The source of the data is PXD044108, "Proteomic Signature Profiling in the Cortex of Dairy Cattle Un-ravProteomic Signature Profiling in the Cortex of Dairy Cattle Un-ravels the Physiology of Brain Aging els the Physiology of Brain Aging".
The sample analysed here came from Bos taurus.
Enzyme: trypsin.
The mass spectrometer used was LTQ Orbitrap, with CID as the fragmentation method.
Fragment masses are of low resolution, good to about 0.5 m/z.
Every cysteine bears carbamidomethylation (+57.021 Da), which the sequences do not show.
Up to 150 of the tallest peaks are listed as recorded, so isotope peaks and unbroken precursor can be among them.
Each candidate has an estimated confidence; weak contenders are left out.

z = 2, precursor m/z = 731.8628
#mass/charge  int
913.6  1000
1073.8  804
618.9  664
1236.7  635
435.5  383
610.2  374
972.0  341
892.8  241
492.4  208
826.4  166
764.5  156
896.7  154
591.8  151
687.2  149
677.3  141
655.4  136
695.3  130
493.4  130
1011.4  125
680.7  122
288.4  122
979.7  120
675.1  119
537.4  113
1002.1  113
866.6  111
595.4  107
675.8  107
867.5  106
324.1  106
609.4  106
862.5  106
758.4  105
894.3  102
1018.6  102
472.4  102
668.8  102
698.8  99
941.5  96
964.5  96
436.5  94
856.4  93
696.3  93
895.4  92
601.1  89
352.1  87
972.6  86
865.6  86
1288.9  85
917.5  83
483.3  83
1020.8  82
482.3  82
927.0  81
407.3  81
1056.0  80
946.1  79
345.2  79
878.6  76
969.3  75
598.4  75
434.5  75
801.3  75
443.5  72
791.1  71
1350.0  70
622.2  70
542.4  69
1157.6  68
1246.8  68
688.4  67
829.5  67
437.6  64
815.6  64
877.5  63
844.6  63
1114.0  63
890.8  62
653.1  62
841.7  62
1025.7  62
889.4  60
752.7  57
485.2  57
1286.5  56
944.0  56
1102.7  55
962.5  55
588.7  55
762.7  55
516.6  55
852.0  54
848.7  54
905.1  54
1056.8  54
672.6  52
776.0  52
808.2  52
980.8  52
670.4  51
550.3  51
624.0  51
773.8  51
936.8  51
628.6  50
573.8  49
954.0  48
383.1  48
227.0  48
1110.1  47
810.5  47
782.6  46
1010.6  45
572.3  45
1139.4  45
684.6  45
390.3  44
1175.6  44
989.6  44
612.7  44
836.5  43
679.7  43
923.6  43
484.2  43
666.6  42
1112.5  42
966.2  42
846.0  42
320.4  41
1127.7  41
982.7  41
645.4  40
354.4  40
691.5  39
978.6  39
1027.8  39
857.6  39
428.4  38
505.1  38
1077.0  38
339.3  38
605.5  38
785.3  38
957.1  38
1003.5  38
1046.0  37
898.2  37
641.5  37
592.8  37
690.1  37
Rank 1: LLYCSNGGYFLR
Conf.: 99%
Calculated mass: 1461.7075 Da
Mass error: +2.4 ppm
Intensity explained: 36%
Cleavages seen: 10 of 11
Order not shown by the fragments: N6-G7
Marked peaks: y(8) at 913.6, y(9) at 1073.8, y(10)++ at 618.9, y(10) at 1236.7, y(3) at 435.5, y(10)-H2O++ at 610.2, y(7) at 826.4, y(8)-NH3 at 896.7, y(5) at 655.4, y(2) at 288.4, y(9)++ at 537.4, y(11)++ at 675.8, a(5) at 609.4, y(3) isotope at 436.5, b(8) at 865.6, b(11) at 1288.9, y(4) at 598.4, b(4) at 550.3, b(9)-H2O at 1010.6, b(3) at 390.3, b(10) at 1175.6